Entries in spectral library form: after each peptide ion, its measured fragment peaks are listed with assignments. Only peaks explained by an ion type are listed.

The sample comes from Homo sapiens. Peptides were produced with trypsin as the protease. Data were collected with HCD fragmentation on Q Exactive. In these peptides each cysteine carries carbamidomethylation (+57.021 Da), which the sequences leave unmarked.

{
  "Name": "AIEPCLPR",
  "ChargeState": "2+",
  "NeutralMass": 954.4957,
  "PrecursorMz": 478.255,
  "peak_mz": [102.056,157.133,175.118,185.128,255.145,258.089,272.171,321.673,385.255,545.286,642.337,771.381],
  "height": [18,100,43,21,13,12,44,16,15,17,60,11],
  "assignment": ["imm. E","a2","y1","b2","y2-17","PC internal","y2","y5^2+","y3","y4","y5","y6"]
}
Certainty: 0.99